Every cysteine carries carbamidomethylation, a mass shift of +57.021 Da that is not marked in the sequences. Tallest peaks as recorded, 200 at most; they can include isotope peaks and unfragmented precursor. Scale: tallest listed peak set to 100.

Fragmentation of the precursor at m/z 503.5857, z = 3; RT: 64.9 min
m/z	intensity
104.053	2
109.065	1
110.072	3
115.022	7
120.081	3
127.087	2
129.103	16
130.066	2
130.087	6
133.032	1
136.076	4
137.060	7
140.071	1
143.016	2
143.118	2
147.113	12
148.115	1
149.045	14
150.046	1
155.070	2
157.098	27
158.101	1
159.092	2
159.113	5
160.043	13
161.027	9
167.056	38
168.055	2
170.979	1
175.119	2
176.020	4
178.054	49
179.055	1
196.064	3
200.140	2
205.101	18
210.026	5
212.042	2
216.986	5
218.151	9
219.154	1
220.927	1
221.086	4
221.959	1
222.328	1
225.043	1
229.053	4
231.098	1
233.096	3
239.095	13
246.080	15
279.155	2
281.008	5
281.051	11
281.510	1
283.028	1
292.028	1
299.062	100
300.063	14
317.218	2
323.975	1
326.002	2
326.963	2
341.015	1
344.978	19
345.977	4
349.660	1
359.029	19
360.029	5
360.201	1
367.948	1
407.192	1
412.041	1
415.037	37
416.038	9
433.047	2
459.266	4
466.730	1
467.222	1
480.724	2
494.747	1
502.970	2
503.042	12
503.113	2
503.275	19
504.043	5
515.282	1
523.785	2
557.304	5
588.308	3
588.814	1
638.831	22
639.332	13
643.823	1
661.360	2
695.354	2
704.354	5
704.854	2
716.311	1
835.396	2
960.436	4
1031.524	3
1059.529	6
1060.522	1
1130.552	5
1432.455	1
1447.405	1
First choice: TMTEEERAPFVAK (near certain)
PTMs: none
Monoisotopic mass: 1507.7341 Da
Bonds covered: 8 of 12
Neutral mass: 1507.735 Da
Order taken from the database: E6-F10
Fragment ions:
104.053	imm M
120.081	imm F
129.103	y1-H2O
130.087	y1-NH3
147.113	y1
148.115	y1 M+1
159.113	y3²⁺
200.140	y2-H2O
205.101	a2
218.151	y2
219.154	y2 M+1
233.096	b2
317.218	y3
459.266	y8²⁺
523.785	y9²⁺
588.308	y10²⁺
588.814	y10²⁺ M+1
638.831	y11²⁺
639.332	y11²⁺ M+1
695.354	y12-H2O²⁺
704.354	y12²⁺
704.854	y12²⁺ M+1

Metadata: Source organism: Arabidopsis thaliana. Protease for the digest: trypsin. Instrument of acquisition: Q Exactive.